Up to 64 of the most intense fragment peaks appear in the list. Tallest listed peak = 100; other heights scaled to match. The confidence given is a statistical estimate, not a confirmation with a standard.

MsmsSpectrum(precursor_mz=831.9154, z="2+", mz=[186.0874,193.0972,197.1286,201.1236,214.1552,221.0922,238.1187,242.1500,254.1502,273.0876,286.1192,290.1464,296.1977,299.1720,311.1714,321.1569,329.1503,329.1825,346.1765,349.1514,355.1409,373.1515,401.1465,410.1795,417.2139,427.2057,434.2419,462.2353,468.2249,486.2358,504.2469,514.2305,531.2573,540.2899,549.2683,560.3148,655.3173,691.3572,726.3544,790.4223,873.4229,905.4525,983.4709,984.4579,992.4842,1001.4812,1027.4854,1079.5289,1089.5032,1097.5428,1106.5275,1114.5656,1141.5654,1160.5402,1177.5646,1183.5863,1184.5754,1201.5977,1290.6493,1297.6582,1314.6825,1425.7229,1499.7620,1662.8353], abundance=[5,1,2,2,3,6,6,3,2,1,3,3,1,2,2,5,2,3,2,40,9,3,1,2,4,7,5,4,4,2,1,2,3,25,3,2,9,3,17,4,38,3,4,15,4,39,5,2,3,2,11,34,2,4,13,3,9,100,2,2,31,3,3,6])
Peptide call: YGQISLQFADLHDR
Estimated probability: 0.99
Alternatives: nothing close
Mass error: +0.0 ppm | Intensity explained: 83% | Backbone bonds with an ion: 12 of 13 | Specificity: one end was not made by the enzyme | Order not fixed by the main ion series: D13-R14
Identified fragments: internal-GQ = 186.0874, a2 = 193.0972, internal-IS = 201.1236, internal-QI-CO = 214.1552, b2 = 221.0922, internal-QI = 242.1500, y2 = 290.1464, internal-GQI = 299.1720, internal-QIS-H2O = 311.1714, a3 = 321.1569, internal-QIS = 329.1825, b3 = 349.1514, y3-NH3 = 410.1795, y3 = 427.2057, a4 = 434.2419, b4 = 462.2353, b5-H2O = 531.2573, y4 = 540.2899, b5 = 549.2683, y5 = 655.3173, y6 = 726.3544, y7 = 873.4229, y8-H2O = 983.4709, y8-NH3 = 984.4579, y8 = 1001.4812, y9-NH3 = 1097.5428, b10-NH3 = 1106.5275, y9 = 1114.5656, y10-H2O = 1183.5863, y10-NH3 = 1184.5754, y10 = 1201.5977, y11-NH3 = 1297.6582, y11 = 1314.6825, y12-NH3 = 1425.7229, y13 = 1499.7620, parent = 1662.8353

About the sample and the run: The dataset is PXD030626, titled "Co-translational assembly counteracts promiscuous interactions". Biological source: Saccharomyces cerevisiae. Sample details: material: affinity pull-down eluate. For digestion, trypsin was used. The instrument in this experiment was Orbitrap Fusion Lumos. Charge deconvolution was applied to those fragments whose charge was readable.